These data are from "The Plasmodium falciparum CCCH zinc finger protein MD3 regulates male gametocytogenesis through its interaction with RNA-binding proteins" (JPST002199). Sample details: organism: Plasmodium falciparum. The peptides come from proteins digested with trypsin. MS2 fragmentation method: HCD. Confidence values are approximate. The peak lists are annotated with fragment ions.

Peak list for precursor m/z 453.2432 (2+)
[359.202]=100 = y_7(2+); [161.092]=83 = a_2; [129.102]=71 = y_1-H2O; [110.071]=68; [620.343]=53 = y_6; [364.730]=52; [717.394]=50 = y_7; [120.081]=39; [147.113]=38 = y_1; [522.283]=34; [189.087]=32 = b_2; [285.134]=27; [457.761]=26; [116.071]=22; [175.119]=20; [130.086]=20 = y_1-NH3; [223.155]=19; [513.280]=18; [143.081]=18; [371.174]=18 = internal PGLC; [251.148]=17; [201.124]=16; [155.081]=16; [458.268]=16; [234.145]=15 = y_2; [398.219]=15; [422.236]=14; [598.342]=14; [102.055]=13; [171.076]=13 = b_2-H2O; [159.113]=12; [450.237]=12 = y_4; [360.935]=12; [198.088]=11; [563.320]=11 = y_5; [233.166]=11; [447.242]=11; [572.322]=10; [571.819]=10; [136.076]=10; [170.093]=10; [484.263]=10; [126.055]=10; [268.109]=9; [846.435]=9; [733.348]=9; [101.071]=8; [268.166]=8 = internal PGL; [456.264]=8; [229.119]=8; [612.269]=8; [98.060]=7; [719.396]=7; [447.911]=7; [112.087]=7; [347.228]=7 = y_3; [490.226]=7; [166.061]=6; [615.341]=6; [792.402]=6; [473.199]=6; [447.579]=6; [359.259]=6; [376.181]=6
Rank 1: TSPGLCLSK [near certain, 99%]
Modifications: none; Formula: C38H68N10O13S; Theoretical neutral mass: 904.4688 Da; Intensity explained: 42%; Residues the ladder does not order: T1-S2